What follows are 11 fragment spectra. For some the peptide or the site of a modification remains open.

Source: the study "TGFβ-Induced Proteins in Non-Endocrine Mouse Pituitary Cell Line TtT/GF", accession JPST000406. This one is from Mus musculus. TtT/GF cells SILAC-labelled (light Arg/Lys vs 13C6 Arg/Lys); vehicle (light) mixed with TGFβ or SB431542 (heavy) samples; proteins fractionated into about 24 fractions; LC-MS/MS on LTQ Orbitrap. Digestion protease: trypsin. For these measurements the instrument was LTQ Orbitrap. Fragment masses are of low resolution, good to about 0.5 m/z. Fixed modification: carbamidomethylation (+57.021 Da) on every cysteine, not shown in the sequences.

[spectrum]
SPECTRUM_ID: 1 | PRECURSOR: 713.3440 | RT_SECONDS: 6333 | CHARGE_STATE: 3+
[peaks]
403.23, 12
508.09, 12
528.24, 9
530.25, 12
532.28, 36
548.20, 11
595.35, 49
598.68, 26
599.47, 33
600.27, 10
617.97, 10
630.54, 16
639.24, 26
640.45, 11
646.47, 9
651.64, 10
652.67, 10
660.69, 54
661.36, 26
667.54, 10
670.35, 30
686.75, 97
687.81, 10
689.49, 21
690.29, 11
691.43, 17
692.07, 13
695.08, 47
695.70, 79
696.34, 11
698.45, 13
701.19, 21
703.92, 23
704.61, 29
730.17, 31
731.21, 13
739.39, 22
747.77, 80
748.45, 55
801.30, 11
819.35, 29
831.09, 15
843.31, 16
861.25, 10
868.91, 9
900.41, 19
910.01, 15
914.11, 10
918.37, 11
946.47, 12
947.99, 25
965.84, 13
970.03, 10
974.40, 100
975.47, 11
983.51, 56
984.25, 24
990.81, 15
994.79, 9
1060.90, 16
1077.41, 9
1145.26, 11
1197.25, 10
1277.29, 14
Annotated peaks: {"403.23": "y(3)", "532.28": "y(4)", "661.36": "y(5)", "1077.41": "y(9)", "660.69": "y(11)++", "910.01": "y(16)++", "983.51": "y(17)++", "819.35": "b(8)", "639.24": "b(12)++", "739.39": "b(14)++", "630.54": "b(12)-H2O++", "695.70": "y(12)++ or b(13)++", "748.45": "y(6) or b(7)"}
ID: TAFDEAIAELDTLSEESYK(+6) (0.99)
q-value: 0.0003
Organism: Mus musculus
Order not fixed by the main ion series: T1-A2, D4-A8, E9-L10, D11-T12, L13-S14, S17-K19

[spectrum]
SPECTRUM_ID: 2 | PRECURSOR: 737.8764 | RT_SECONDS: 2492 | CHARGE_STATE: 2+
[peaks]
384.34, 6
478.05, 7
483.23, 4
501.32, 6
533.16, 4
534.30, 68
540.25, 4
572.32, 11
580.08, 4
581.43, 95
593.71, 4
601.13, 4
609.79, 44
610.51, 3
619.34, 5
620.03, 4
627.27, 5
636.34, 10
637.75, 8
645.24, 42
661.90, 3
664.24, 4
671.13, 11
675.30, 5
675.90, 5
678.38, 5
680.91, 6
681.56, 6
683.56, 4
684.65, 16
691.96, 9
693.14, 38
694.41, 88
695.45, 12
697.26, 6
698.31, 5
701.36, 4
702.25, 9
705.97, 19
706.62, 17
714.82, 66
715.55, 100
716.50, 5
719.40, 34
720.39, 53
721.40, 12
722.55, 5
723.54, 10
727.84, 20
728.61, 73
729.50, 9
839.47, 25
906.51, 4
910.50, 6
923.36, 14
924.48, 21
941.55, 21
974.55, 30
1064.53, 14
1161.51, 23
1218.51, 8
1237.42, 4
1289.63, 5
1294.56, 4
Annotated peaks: {"534.30": "y(6)", "839.47": "y(9)", "910.50": "y(10)", "1064.53": "y(12)", "1161.51": "y(13)", "581.43": "y(13)++", "1218.51": "y(14)", "609.79": "y(14)++", "636.34": "b(8)", "941.55": "b(11)", "1294.56": "b(16)", "572.32": "y(13)-H2O++", "619.34": "b(8)-NH3", "719.40": "b(9)-H2O", "923.36": "b(11)-H2O", "924.48": "b(11)-NH3", "728.61": "p-H2O++"}
ID: GAQGPPGATGFPGAAGR(+6) (0.98)
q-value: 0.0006
Organism: Mus musculus
Order not fixed by the main ion series: G1-Q3, P6-G7, T9-F11, P12-G16

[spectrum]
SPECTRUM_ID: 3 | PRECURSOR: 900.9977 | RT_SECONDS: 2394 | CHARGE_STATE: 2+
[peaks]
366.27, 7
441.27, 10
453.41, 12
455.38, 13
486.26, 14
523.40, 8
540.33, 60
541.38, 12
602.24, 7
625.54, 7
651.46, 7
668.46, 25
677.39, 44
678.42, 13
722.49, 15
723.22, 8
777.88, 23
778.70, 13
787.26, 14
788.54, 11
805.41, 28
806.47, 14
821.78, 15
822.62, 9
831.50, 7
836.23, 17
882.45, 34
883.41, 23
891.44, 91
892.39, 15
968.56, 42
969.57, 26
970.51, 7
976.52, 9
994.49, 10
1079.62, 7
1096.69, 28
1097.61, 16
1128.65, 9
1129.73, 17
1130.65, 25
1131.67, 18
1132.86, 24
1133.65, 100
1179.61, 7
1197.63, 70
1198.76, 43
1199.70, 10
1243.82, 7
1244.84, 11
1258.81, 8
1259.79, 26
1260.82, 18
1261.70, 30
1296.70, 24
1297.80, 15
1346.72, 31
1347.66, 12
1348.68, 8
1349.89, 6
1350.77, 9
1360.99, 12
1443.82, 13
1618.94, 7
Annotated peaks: {"651.46": "y(6)", "723.22": "b(7)", "994.49": "b(10)", "976.52": "b(10)-H2O", "1133.65": "b(11)-NH3", "1179.61": "a(12)"}
ID: RASTPLPLASRGHQPGR (0.35); alternatively something else (0.65)

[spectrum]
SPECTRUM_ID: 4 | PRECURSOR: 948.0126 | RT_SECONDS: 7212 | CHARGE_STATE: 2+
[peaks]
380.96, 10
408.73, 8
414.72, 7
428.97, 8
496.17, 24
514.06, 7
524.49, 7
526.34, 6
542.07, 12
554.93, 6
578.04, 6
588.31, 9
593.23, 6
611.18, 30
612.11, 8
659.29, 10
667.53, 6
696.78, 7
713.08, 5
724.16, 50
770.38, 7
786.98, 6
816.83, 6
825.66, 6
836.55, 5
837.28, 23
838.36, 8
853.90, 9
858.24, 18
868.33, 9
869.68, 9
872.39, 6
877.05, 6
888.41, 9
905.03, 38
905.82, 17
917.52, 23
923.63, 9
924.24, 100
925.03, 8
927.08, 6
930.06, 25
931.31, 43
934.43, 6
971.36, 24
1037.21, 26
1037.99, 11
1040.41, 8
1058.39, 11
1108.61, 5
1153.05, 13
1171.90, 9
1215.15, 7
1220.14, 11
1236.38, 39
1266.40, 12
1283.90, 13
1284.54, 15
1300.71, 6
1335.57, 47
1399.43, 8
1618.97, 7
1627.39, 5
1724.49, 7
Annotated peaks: {"380.96": "y(3)", "496.17": "y(4)", "611.18": "y(5)", "724.16": "y(6)", "837.28": "y(7)", "924.24": "y(8)", "1037.21": "y(9)", "1108.61": "y(10)", "554.93": "y(10)++", "1236.38": "y(11)", "1335.57": "y(12)", "659.29": "b(6)", "858.24": "b(8)", "971.36": "b(9)", "1058.39": "b(10)", "1284.54": "b(12)", "1399.43": "b(13)", "593.23": "y(5)-H2O", "428.97": "b(4)-H2O", "542.07": "b(5)-H2O", "770.38": "b(7)-NH3", "1040.41": "b(10)-H2O", "1266.40": "b(12)-H2O", "612.11": "y(5) isotope", "838.36": "y(7) isotope"}
ID: VDTMIVQAISLLDDLDK(+6) (0.99)
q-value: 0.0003
Organism: Mus musculus
Order not fixed by the main ion series: V1-I5, L15-K17

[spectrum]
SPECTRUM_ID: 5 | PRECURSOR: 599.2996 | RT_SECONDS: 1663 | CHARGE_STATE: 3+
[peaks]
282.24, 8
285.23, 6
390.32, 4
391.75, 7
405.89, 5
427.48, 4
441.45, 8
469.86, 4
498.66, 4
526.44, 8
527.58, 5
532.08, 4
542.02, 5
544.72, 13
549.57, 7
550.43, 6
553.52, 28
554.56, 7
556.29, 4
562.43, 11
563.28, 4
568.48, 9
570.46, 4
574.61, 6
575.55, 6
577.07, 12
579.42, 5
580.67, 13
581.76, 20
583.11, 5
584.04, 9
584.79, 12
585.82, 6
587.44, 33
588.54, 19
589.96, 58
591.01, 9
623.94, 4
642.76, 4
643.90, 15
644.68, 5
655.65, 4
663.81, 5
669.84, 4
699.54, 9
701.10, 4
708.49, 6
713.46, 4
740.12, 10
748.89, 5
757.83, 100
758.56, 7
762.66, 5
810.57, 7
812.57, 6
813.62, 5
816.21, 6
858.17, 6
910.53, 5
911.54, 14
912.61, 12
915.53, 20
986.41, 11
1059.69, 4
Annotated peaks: {"915.53": "y(9)", "986.41": "y(10)", "562.43": "y(11)++", "643.90": "y(12)++", "708.49": "y(13)++", "757.83": "y(14)++", "282.24": "b(2)", "810.57": "b(6)", "441.45": "b(7)++", "469.86": "b(8)++", "542.02": "b(10)++", "713.46": "b(13)++", "553.52": "y(11)-H2O++", "699.54": "y(13)-H2O++"}
ID: FK(+6)VEYHAGGSTQNSMK(+6) (0.99)
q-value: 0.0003
Organism: Mus musculus
Order not fixed by the main ion series: F1-K2, G9-S10, T11-N13, S14-K16

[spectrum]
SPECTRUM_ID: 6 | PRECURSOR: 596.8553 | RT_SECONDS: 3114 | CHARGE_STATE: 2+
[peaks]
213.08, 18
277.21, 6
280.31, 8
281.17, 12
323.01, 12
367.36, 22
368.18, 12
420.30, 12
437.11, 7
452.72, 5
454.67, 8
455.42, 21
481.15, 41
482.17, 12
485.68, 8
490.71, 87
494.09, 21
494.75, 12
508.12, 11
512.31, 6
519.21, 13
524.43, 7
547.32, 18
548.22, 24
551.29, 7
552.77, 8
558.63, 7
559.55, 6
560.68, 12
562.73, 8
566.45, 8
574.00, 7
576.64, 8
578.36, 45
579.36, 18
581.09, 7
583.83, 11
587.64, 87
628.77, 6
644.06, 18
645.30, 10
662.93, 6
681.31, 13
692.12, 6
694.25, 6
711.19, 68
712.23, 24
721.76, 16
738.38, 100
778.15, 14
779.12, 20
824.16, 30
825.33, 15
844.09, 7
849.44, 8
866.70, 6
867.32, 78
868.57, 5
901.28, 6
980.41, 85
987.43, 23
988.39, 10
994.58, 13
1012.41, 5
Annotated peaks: {"280.31": "y(2)", "367.36": "y(3)", "481.15": "y(4)", "681.31": "y(6)", "738.38": "y(7)", "867.32": "y(8)", "980.41": "y(9)", "490.71": "y(9)++", "547.32": "y(10)++", "213.08": "b(2)", "455.42": "b(4)", "512.31": "b(5)", "1012.41": "b(10)", "849.44": "y(8)-H2O", "437.11": "b(4)-H2O", "494.09": "b(5)-H2O", "694.25": "b(7)-H2O", "994.58": "b(10)-H2O", "587.64": "p-H2O++", "482.17": "y(4) isotope"}
ID: VLIEGSINSVR(+6) (0.99)
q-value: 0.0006
Organism: Mus musculus
Order not fixed by the main ion series: S6-I7

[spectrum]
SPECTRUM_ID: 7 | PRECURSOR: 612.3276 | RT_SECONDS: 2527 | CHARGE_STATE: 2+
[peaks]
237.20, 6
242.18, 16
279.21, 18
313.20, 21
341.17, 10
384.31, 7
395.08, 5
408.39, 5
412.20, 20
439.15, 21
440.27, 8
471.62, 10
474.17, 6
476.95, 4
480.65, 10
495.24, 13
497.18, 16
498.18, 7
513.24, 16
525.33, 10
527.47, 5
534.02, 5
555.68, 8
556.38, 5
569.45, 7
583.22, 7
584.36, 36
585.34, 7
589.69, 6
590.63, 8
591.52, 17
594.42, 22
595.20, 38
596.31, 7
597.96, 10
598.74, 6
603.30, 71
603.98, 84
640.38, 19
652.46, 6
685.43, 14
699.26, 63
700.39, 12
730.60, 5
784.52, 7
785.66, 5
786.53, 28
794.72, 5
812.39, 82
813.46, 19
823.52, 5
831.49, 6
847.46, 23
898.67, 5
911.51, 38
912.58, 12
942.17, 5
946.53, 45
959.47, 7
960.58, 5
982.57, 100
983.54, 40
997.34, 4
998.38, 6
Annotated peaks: {"341.17": "y(2)", "440.27": "y(3)", "497.18": "y(4)", "584.36": "y(5)", "699.26": "y(6)", "812.39": "y(7)", "911.51": "y(8)", "982.57": "y(9)", "242.18": "b(2)", "313.20": "b(3)", "412.20": "b(4)", "525.33": "b(5)", "640.38": "b(6)", "784.52": "b(8)", "384.31": "a(4)", "603.30": "p-H2O++", "498.18": "y(4) isotope", "585.34": "y(5) isotope", "700.39": "y(6) isotope", "813.46": "y(7) isotope", "912.58": "y(8) isotope", "983.54": "y(9) isotope"}
ID: IQAVIDSGVCR(+6) (0.99)
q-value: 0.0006
Organism: Mus musculus
Order not fixed by the main ion series: I1-Q2, C10-R11

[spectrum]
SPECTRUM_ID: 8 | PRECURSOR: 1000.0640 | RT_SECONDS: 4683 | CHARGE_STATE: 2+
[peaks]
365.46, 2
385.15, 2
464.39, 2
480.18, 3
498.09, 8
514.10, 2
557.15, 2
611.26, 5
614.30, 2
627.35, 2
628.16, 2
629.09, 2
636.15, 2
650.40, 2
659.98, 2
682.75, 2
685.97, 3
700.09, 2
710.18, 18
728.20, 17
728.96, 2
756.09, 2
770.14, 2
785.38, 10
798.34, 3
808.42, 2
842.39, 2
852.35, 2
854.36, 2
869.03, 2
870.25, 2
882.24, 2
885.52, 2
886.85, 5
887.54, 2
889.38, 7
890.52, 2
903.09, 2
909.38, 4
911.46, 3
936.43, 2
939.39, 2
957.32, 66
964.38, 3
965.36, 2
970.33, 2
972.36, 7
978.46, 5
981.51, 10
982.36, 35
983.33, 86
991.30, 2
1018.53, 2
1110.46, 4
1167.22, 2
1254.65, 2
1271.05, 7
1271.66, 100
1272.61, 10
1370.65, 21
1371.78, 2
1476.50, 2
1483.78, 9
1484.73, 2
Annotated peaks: {"889.38": "y(8)", "1271.66": "y(12)", "1370.65": "y(13)", "685.97": "y(13)++", "1483.78": "y(14)", "728.20": "b(7)", "882.24": "b(9)", "981.51": "b(10)", "1110.46": "b(11)", "1476.50": "b(15)", "1254.65": "y(12)-NH3", "385.15": "b(4)-H2O", "498.09": "b(5)-H2O", "611.26": "b(6)-H2O", "710.18": "b(7)-H2O", "854.36": "a(9)", "890.52": "y(8) isotope", "1272.61": "y(12) isotope", "1371.78": "y(13) isotope", "1484.73": "y(14) isotope"}
ID: EGDTIIVPGVEGPIVTQIR(+6) (0.90)
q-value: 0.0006
Organism: Mus musculus
Order not fixed by the main ion series: E1-I5, P8-G9, G12-V15, T16-R19

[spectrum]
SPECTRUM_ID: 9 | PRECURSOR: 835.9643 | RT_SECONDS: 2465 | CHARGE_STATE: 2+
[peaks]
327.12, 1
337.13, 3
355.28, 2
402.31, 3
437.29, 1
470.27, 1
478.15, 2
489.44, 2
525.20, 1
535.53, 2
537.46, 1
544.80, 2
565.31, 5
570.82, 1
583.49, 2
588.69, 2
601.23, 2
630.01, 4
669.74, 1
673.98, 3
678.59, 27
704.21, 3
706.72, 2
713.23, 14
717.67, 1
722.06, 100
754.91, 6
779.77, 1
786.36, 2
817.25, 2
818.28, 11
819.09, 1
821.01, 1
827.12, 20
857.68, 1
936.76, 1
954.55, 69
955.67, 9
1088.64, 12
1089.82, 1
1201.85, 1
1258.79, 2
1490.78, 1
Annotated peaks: {"954.55": "y(8)", "1088.64": "y(9)", "1258.79": "y(11)", "630.01": "y(11)++", "678.59": "y(12)++", "722.06": "y(13)++", "470.27": "b(5)", "583.49": "b(6)", "713.23": "y(13)-H2O++", "565.31": "b(6)-H2O", "827.12": "p-H2O++", "955.67": "y(8) isotope", "1089.82": "y(9) isotope"}
ID: IDSPGLK(+6)PASQQVYR(+6) (0.99)
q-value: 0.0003
Organism: Mus musculus
Order not fixed by the main ion series: I1-D2, P8-R15

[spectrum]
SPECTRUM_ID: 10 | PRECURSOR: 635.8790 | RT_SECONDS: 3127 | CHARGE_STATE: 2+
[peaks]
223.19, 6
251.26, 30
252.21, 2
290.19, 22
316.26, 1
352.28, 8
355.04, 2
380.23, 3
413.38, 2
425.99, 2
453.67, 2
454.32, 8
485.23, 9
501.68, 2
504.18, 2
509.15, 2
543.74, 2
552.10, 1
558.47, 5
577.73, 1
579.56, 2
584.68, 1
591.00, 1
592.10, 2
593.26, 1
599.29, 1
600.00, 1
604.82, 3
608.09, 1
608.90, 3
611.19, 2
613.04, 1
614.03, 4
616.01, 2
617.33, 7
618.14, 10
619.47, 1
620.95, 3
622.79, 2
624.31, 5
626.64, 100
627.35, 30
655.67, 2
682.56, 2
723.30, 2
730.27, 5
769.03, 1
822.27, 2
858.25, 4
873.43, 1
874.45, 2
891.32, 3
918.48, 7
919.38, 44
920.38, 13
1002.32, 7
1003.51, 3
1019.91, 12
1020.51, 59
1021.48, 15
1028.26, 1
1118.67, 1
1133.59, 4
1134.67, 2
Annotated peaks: {"380.23": "y(4)", "919.38": "y(9)", "1020.51": "y(10)", "1133.59": "y(11)", "251.26": "b(2)", "352.28": "b(3)", "891.32": "b(8)", "223.19": "a(2)", "626.64": "p-H2O++", "920.38": "y(9) isotope", "1021.48": "y(10) isotope", "1134.67": "y(11) isotope"}
ID: HLTPVTLELGGK(+6) (0.99)
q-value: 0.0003
Order not fixed by the main ion series: P4-E8, L9-K12

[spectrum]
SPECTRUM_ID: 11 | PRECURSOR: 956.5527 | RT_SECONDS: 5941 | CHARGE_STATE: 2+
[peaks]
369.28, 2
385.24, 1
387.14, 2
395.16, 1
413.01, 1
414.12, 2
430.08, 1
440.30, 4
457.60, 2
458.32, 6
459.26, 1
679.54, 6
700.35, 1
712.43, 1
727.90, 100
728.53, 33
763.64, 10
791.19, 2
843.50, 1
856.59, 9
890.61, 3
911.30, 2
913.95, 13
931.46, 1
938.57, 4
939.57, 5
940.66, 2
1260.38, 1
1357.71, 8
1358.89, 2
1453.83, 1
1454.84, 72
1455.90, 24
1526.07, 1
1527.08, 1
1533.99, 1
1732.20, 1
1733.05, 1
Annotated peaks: {"1357.71": "y(12)", "679.54": "y(12)++", "1454.84": "y(13)", "727.90": "y(13)++", "763.64": "y(14)++", "856.59": "y(15)++", "387.14": "b(3)", "458.32": "b(4)", "369.28": "b(3)-H2O", "440.30": "b(4)-H2O", "459.26": "b(4) isotope", "1358.89": "y(12) isotope", "1455.90": "y(13) isotope"}
ID: VTWAPPPSIELTNLLVR(+6) (0.90)
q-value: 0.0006
Organism: Mus musculus
Order not fixed by the main ion series: V1-T2, P6-R17